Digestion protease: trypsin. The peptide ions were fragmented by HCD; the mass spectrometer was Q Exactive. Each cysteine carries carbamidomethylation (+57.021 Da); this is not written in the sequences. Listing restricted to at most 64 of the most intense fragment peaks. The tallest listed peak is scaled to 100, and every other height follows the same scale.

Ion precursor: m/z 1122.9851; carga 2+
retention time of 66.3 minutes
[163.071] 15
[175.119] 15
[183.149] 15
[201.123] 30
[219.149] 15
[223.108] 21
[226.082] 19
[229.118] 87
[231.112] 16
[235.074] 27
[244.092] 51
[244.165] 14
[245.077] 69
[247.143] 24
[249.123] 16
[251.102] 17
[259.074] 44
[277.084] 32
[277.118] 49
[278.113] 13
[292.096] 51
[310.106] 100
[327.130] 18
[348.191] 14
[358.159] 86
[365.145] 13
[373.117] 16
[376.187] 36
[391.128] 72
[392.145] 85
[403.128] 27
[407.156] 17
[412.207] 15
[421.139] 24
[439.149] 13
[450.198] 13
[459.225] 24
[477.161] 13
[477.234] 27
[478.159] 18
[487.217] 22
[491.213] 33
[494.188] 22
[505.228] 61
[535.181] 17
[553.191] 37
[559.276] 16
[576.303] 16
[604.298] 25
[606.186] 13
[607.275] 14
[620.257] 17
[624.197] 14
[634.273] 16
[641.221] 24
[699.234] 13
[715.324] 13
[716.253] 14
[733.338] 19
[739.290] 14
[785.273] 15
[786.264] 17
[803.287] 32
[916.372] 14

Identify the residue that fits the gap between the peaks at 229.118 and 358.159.
Difference 129.041, in line with glutamate (E) (residue mass 129.043).

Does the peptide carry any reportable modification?
Yes - oxidation on M17.

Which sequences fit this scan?
LDEFVEFTNSFISYNEM[Oxidation]SG
Certainty: very high, 99%

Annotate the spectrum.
[(163.07, "y2"), (201.12, "a2"), (229.12, "b2"), (292.10, "y3-H2O"), (310.11, "y3"), (348.19, "internal-SFI"), (358.16, "b3"), (365.15, "internal-SYN"), (373.12, "internal-NEM[Oxidation]-H2O"), (376.19, "internal-EFV"), (391.13, "internal-NEM[Oxidation]"), (392.15, "internal-DEF"), (407.16, "internal-YNE"), (421.14, "y4-H2O"), (439.15, "y4"), (450.20, "internal-FTNS"), (477.23, "a4"), (478.16, "internal-NEM[Oxidation]S"), (487.22, "b4-H2O"), (491.21, "internal-DEFV"), (494.19, "internal-SYNE"), (505.23, "b4"), (535.18, "y5-H2O"), (553.19, "y5"), (576.30, "a5"), (604.30, "b5"), (699.23, "y6-NH3"), (715.32, "b6-H2O"), (716.25, "y6"), (733.34, "b6"), (739.29, "y7-CH4SO"), (785.27, "y7-H2O"), (786.26, "y7-NH3"), (803.29, "y7"), (916.37, "y8")]

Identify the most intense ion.
The signal at m/z 310.106 corresponds to y3, namely the last 3 residues (MSG), charge 1+.

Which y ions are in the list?
y2, y3, y4, y5, y6, y7 and y8.

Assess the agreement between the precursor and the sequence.
Referenced to the computed m/z of 1122.9857, the error is -0.5 ppm.

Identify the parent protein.
Anthranilate phosphoribosyltransferase (trpD, A3DDS8, Acetivibrio thermocellus), residues 327 to 345.